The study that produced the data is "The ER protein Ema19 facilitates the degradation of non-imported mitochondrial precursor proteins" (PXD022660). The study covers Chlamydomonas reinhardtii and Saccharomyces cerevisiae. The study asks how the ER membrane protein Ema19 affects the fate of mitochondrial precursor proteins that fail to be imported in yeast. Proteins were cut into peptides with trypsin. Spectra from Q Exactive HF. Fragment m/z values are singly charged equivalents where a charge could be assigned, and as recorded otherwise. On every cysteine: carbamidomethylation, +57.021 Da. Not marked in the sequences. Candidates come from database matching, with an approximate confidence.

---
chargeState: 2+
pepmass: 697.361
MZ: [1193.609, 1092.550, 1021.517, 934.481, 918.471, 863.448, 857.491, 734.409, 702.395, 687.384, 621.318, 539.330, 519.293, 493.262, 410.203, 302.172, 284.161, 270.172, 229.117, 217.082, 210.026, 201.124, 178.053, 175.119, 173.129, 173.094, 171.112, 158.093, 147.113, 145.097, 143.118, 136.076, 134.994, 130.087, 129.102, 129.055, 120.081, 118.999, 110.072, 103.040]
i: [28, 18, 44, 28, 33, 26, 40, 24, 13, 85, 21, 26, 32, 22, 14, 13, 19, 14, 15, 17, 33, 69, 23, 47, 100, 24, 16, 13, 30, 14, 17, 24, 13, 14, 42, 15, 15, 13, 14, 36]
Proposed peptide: SITASAELQSTSAK - 99%
Modified residues: none; Elemental formula: C57H100N16O24; Taxon: Saccharomyces cerevisiae; Observed mass: 1392.707 Da; Cleavage: one end was not made by the enzyme; Order taken from the database: S1-I2, S10-A13
Labelled peaks:
173.129	a2+
201.124	b2+
1021.517	y10+
129.102	y1-H2O+
147.113	y1+
1193.609	y12+
934.481	y9+
863.448	y8+
734.409	y7+
173.094	int TA
493.262	y5+
621.318	y6+
284.161	b3-H2O+
1092.550	y11+
145.097	int TA-CO
130.087	y1-NH3+
302.172	b3+